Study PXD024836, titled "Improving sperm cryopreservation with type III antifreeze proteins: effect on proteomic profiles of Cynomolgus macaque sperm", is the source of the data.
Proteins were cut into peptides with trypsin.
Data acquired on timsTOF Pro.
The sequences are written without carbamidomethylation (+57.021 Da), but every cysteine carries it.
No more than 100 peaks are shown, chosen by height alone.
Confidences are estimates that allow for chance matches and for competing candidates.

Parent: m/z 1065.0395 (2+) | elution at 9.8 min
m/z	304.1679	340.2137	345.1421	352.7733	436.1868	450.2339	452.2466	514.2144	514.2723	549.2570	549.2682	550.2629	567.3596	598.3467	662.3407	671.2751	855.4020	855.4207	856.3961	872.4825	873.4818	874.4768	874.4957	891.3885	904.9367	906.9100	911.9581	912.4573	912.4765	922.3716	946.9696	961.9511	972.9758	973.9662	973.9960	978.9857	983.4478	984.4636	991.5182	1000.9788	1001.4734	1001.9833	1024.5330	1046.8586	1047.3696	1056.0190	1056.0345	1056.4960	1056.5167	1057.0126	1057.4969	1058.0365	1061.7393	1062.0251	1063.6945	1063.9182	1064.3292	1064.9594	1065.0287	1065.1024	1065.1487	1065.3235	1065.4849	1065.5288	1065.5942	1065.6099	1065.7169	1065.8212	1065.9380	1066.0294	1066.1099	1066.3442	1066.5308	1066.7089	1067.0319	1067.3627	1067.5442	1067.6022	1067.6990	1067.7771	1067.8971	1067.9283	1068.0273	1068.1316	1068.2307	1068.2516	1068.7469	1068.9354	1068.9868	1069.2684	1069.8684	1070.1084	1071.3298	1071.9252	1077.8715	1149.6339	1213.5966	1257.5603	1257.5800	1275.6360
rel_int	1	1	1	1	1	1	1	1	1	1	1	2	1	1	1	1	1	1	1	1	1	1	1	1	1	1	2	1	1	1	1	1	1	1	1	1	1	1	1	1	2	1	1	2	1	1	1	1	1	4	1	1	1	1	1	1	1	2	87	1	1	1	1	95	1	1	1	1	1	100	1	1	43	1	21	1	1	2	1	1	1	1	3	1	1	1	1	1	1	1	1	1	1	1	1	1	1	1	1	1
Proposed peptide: ALHQYNQQHHPLLLECK (prob. 0.90)
Chemical formula: C94H145N29O26S; Calculated mass: 2128.0636 Da; Explained intensity: 23%; Neutral mass: 2128.064 Da; Stretches of unproven order: A1-L2, H3-Q7, P11-L12, C16-K17
Peak labels: 436.1868 y3+; 549.2682 y4+; 662.3407 y5+; 855.4020 b7+; 872.4825 y7+; 911.9581 b15++; 912.4573 b15++ iso1; 972.9758 y15++; 983.4478 b8+; 991.5182 y8-H2O+; 1056.0345 parent-H2O++; 1065.0287 parent++; 1257.5800 b10+